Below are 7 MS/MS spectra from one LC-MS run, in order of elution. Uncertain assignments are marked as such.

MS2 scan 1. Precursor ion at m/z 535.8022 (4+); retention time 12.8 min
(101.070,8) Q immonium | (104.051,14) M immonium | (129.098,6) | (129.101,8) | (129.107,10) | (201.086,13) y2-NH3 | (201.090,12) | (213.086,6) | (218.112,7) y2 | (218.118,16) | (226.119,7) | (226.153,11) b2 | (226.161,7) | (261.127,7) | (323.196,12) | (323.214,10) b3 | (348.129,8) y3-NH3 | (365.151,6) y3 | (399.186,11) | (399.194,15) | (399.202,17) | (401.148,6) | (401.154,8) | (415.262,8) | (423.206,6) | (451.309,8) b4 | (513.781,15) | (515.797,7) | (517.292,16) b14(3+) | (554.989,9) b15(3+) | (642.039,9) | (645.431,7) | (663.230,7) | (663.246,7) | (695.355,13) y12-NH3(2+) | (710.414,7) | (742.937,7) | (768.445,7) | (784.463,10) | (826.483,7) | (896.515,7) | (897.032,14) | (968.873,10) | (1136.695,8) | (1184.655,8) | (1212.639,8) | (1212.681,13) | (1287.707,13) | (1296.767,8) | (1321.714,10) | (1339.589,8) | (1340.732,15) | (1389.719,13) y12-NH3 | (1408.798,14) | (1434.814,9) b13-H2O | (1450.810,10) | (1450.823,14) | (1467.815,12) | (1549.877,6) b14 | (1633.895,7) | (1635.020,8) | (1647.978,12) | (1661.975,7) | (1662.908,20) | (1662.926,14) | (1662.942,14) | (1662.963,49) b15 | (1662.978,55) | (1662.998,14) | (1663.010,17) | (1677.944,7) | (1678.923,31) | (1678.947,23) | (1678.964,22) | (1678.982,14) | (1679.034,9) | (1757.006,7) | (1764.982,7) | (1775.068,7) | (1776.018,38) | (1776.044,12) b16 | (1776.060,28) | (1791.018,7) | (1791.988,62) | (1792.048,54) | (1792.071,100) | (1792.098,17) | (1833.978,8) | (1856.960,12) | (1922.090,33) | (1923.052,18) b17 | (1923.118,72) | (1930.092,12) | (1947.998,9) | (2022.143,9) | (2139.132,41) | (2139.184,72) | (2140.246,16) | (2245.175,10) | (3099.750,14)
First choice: KPPKPVSKMRMATPLLM[+15.9949]QA
P(correct): 40%
Close rivals: KPPKPVSKM[+15.9949]RMATPLLMQA (25%); KPPKPVSKMRM[+15.9949]ATPLLMQA (25%)
The site of the modification is ambiguous.

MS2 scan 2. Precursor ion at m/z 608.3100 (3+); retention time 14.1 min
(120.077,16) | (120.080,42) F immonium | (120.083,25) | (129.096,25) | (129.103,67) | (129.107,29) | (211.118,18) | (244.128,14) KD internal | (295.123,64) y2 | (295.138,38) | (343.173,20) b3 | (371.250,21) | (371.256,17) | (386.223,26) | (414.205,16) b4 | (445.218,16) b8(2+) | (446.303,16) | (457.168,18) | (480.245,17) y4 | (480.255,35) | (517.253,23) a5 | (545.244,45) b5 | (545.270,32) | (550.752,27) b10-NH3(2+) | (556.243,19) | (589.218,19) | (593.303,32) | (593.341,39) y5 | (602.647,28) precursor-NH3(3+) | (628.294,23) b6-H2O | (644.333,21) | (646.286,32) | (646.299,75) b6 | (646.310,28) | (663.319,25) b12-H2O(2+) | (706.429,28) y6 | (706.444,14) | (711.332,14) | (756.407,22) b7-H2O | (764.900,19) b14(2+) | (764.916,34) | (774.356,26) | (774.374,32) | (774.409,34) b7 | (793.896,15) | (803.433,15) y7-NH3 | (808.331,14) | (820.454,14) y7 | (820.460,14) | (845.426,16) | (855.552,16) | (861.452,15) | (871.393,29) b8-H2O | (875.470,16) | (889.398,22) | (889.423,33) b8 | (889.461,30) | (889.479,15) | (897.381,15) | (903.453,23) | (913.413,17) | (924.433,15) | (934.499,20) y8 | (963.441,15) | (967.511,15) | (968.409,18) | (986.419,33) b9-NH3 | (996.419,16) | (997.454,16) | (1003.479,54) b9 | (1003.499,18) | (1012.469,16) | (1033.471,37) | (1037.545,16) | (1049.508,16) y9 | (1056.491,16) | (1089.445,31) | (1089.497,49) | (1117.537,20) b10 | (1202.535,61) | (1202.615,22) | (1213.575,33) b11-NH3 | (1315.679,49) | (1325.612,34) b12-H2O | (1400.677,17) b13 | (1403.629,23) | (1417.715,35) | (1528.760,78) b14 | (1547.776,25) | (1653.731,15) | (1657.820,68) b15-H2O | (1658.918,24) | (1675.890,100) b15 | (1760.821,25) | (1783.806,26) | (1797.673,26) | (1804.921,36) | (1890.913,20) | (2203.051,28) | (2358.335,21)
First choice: GERAMTKDNNLLGKFE
P(correct): 99%
Precursor mass error: +2.1 ppm

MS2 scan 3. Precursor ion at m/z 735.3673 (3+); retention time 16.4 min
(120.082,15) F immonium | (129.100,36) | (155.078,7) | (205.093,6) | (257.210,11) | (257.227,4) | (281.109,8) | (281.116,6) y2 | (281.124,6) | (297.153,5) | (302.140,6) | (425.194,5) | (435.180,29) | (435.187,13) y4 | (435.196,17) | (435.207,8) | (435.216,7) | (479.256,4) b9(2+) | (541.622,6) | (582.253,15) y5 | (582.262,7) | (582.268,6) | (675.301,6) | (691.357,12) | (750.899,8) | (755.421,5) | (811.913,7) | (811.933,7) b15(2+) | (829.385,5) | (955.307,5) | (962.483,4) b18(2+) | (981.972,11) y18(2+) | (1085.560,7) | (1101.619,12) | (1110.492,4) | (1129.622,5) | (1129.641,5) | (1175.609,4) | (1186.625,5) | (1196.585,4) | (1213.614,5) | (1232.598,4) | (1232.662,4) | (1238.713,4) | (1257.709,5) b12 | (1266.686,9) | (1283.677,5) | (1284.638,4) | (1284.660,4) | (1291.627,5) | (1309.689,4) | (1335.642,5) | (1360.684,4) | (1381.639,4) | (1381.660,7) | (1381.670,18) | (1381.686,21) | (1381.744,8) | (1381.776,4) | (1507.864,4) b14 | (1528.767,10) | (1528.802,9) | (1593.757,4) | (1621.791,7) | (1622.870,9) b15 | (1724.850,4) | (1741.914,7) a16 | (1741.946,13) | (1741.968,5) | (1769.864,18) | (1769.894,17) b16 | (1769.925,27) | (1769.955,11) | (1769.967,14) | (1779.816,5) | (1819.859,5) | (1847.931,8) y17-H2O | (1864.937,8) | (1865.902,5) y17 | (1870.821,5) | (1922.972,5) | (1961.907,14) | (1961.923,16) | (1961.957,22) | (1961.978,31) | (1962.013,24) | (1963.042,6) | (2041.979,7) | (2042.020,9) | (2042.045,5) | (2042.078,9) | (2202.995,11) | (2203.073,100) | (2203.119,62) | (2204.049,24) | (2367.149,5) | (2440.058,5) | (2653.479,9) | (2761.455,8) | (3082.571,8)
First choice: [+42.0106]-AKPAQGAKYRGSIHDFPGFD
P(correct): 90%
Precursor mass error: -0.4 ppm

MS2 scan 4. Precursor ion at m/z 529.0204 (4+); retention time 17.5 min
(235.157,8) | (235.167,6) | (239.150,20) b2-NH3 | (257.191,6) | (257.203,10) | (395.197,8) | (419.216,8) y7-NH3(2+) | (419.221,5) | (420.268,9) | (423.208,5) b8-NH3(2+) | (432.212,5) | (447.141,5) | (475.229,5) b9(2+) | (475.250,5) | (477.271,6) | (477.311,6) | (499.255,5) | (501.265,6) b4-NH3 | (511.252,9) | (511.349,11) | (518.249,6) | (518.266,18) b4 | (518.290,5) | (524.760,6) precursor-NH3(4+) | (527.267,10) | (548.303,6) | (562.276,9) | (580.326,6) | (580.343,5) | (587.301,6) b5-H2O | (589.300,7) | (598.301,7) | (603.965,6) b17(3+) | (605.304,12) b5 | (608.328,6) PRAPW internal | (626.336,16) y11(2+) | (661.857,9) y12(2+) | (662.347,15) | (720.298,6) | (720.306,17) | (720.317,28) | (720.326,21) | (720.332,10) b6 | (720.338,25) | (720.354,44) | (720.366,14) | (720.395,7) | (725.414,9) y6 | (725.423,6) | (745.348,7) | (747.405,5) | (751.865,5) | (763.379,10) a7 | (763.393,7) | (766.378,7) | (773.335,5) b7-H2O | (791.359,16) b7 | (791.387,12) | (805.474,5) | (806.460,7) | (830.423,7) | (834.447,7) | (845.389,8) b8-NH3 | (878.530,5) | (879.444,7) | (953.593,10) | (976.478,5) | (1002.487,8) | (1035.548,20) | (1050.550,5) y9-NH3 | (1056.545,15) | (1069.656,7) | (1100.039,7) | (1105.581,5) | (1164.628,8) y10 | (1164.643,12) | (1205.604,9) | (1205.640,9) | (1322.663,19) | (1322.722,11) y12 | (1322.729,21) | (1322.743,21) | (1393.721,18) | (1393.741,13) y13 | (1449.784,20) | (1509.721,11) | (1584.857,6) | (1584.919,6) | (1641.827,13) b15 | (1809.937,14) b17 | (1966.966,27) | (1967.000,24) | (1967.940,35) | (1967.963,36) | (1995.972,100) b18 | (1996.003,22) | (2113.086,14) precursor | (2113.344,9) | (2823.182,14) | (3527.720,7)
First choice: VRFDSDAASPRGEPRAPWV
P(correct): 99%
Precursor mass error: +1.1 ppm

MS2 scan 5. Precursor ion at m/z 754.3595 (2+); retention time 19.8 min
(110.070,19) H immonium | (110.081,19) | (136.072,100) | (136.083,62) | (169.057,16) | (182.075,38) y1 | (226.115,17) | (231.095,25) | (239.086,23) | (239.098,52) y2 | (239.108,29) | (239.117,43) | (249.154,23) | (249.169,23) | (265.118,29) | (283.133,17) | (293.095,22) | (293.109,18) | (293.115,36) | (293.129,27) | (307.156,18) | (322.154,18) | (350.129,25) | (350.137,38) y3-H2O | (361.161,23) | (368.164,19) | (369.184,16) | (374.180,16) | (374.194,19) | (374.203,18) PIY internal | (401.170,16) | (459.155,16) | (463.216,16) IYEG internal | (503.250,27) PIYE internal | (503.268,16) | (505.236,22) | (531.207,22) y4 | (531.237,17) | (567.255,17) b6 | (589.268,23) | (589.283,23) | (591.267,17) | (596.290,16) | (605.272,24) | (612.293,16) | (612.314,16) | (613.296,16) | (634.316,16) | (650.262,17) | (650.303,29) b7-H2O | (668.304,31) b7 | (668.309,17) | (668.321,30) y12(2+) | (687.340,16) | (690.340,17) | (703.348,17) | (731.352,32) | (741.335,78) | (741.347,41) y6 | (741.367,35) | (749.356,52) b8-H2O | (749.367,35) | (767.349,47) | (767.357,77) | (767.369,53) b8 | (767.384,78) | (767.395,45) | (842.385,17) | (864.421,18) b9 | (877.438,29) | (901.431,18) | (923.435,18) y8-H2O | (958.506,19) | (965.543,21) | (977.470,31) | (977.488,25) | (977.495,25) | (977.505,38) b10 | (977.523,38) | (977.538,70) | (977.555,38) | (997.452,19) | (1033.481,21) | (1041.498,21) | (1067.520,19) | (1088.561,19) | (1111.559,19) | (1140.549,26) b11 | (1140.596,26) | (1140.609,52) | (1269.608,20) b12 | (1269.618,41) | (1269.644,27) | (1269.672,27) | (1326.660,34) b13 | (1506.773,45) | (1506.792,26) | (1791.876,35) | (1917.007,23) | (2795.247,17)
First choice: GDGVTHTVPIYEGY
P(correct): 99%
Precursor mass error: +3.6 ppm

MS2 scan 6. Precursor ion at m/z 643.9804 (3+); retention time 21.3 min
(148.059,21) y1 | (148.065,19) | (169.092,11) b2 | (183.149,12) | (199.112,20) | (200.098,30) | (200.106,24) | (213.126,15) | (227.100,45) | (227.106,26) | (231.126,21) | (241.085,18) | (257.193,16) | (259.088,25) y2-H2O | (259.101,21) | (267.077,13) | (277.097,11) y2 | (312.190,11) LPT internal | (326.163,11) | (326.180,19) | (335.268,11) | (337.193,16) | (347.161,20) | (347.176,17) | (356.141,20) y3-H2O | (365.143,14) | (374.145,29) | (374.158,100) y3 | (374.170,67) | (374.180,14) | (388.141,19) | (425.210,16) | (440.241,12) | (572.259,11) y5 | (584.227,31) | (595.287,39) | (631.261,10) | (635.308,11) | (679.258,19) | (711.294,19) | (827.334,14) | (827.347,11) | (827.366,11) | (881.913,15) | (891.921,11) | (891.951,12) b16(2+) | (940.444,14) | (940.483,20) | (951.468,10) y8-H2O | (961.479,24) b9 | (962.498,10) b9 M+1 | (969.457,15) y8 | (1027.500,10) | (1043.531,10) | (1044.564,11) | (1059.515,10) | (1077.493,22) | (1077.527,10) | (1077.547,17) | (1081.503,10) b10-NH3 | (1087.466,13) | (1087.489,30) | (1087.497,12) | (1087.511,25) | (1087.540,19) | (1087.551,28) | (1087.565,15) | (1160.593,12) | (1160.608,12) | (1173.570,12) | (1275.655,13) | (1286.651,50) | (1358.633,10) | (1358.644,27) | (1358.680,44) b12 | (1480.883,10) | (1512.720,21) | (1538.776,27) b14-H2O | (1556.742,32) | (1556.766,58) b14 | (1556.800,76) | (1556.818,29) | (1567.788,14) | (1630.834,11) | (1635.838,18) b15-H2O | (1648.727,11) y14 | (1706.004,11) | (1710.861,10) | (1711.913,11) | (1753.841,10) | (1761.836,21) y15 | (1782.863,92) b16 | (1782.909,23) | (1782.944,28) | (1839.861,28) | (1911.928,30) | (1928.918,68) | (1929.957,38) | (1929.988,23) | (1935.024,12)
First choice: APLDSGYEKHFLPTPEE
P(correct): 90%
Precursor mass error: +1.9 ppm

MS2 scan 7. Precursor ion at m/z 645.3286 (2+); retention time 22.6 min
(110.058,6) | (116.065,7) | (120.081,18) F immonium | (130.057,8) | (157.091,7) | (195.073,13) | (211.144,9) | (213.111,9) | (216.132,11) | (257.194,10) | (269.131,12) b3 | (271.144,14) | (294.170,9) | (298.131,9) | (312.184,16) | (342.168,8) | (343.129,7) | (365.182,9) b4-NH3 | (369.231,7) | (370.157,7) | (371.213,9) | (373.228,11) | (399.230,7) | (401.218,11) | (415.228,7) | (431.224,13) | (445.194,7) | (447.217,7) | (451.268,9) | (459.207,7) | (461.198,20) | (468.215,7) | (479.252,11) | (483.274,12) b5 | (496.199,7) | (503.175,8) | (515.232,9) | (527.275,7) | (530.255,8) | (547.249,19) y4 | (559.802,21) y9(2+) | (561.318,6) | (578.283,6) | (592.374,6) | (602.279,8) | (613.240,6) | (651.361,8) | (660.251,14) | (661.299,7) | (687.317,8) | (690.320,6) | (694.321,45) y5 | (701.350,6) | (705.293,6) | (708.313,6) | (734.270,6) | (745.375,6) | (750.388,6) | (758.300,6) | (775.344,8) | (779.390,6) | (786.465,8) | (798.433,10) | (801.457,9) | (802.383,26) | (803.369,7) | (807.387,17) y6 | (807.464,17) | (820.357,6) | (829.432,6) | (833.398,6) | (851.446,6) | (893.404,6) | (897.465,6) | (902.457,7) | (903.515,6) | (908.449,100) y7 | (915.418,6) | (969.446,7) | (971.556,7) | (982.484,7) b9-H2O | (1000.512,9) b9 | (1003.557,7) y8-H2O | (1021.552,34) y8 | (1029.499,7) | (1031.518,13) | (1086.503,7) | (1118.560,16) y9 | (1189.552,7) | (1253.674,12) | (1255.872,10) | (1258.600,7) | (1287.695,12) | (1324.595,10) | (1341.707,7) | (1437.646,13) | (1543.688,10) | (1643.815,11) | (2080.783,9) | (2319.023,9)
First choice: GNPITIFQERD
P(correct): 98%
Precursor mass error: +1.1 ppm

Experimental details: Origin (species): Homo sapiens. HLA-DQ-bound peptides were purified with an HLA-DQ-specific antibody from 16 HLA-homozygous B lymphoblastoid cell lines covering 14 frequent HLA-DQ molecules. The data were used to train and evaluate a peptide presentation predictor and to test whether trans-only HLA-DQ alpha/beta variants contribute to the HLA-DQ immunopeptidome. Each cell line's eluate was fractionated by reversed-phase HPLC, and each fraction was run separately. Note that the peptides were measured with no protease digestion. The spectra were recorded on TripleTOF 5600.